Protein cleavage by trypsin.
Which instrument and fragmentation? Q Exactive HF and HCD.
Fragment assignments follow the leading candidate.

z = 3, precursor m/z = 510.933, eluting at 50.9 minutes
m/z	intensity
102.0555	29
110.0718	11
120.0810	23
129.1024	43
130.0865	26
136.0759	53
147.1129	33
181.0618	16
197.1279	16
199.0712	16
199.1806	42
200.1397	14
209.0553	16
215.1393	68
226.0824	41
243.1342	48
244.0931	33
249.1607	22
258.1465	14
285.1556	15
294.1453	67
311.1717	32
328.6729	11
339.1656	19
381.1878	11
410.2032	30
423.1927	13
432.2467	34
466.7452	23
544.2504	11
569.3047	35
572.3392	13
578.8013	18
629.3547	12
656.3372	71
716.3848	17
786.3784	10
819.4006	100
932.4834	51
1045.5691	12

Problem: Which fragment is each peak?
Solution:
147.1129 y1
432.2467 y4
569.3047 y5
285.1556 y5++
656.3372 y6
328.6729 y6++
819.4006 y7
410.2032 y7++
932.4834 y8
466.7452 y8++
1045.5691 y9
244.0931 b2
129.1024 y1-H2O
130.0865 y1-NH3
258.1465 y2-H2O
578.8013 y10-H2O++
226.0824 b2-H2O
339.1656 b3-H2O
102.0555 a1
215.1393 IE-CO internal
243.1342 IE internal
381.1878 SHGV internal
110.0718 immonium H
136.0759 immonium Y

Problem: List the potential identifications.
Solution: ENIEILYSHGVEK
Confidence: 0.99

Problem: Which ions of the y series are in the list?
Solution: y1, y4, y5, y6, y7, y8 and y9.

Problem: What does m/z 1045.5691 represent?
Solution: The identity of the m/z 1045.5691 peak is y9: the last 9 residues (ILYSHGVEK), charge 1+.